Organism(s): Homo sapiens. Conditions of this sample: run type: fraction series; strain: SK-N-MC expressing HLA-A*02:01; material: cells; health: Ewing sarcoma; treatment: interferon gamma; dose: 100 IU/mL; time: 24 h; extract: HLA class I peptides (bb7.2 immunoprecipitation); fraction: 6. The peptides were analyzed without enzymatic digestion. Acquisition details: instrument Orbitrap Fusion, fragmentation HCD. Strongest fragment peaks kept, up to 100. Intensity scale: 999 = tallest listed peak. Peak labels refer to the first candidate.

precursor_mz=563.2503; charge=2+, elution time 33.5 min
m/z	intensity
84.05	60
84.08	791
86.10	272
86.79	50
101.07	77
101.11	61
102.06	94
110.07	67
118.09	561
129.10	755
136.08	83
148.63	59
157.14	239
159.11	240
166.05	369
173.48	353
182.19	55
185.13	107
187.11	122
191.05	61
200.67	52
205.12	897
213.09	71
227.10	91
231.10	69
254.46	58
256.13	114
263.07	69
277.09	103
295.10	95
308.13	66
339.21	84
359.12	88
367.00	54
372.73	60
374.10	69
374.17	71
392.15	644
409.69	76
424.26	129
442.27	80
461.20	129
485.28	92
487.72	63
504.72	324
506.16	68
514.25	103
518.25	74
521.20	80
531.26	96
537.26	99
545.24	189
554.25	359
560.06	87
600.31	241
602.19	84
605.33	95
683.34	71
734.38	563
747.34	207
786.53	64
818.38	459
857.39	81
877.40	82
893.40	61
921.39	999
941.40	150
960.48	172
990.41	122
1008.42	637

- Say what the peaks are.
  118.09,y1 +V
205.12,y2 +S
308.13,y3 +C
485.28,b4
600.31,b5 +D
747.34,b6 +M[+15.9949]
374.17,b6++
818.38,b7 +A
409.69,b7++
921.39,b8 +C
461.20,b8++
1008.42,b9 +S
504.72,b9++
187.11,y2-H2O
339.21,b3-NH3
683.34,b6-CH4SO
857.39,b8-CH4SO
990.41,b9-H2O
101.11,a1
893.40,a8
531.26,p-CH4SO++
554.25,p-H2O++
191.05,internal-CS
263.07,internal-DM[+15.9949]
359.12,internal-NED
506.16,internal-NEDM[+15.9949]
84.05,immonium E-H2O
84.08,immonium K-NH3
86.10,immonium L/I
102.06,immonium E

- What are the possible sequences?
  1. KLNEDM[+15.9949]ACSV, probability 0.99